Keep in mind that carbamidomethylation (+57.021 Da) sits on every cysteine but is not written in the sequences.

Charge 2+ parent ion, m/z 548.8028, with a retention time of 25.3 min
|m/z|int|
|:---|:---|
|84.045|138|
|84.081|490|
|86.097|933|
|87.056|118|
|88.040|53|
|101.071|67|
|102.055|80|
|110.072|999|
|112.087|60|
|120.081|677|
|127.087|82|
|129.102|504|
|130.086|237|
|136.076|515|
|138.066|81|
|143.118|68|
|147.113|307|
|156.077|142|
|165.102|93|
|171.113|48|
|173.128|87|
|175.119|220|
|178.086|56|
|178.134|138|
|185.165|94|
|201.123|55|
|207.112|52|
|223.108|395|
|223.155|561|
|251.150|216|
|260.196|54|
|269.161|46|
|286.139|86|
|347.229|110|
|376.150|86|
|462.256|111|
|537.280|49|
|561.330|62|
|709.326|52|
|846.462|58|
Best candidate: HIGIDVDSIK, near certain, 99%
Calculated mass: 1095.5924 Da
Explained intensity: 60%
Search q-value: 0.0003
Observed mass: 1095.591 Da
Stretches of unproven order: H1-I2, G3-V6
Matched peaks: 84.08 imm K-NH3 | 86.10 imm L/I | 88.04 imm D | 110.07 imm H | 129.10 y1-H2O | 130.09 y1-NH3 | 143.12 int. IG-CO | 147.11 y1 | 171.11 int. IG | 173.13 int. SI-CO | 201.12 int. SI | 223.16 a2 | 251.15 b2 | 260.20 y2 | 286.14 int. GID | 347.23 y3 | 462.26 y4 | 846.46 y8

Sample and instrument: Digestion was done with trypsin. Fragmentation type: HCD.